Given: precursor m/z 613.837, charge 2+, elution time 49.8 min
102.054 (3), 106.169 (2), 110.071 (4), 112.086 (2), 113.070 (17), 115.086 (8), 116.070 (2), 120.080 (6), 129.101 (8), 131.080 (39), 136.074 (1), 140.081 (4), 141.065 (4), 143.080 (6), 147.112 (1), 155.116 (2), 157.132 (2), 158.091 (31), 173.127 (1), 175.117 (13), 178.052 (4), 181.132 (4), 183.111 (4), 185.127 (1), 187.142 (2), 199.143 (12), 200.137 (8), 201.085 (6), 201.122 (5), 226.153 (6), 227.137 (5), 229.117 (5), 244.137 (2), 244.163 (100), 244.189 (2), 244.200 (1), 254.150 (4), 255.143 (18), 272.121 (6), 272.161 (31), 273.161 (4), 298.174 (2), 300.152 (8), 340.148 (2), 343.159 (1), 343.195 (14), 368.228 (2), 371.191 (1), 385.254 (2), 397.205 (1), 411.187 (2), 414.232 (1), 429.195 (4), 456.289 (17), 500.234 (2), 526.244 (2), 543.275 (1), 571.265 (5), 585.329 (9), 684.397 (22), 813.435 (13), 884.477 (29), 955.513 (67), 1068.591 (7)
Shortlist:
1) [+57.0215]-TLAAEVEAIPR | moderate
Neutral mass: 1225.659 Da
Ions assigned: imm(E) = 102.054, imm(R-NH3) = 112.086, int AA-CO = 115.086, a1 = 131.080, int AA = 143.080, int LA-CO = 157.132, y1-NH3 = 158.091, y1 = 175.117, int LA = 185.127, int AE = 201.085, int EV-CO = 201.122, int EV = 229.117, a2 = 244.163, b2-H2O = 254.150, y2-NH3 = 255.143, int AAE = 272.121, b2 = 272.161, int AEV = 300.152, b3 = 343.195, y3-NH3 = 368.228, int AAEV = 371.191, y3 = 385.254, b4 = 414.232, int AEVE = 429.195, y4 = 456.289, b5 = 543.275, y5 = 585.329, y6 = 684.397, y7 = 813.435, y8 = 884.477, b9 = 955.513, y10 = 1068.591

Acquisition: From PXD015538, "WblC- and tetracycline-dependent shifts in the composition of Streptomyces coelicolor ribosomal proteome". Source organism: Streptomyces coelicolor A3(2). The study tests whether the antibiotic-responsive transcription factor WblC (WhiB7) changes the protein composition of ribosomes during tetracycline stress in Streptomyces coelicolor. 70S ribosome fractions from untreated wild type, tetracycline-treated wild type and tetracycline-treated ΔwblC cells were compared by label-free quantitative proteomics. The sample: strain: A3(2); material: 70S ribosome fraction; genotype: wild type; treatment: untreated. Proteins were cut into peptides with trypsin. Spectra from Q Exactive, fragmentation method HCD.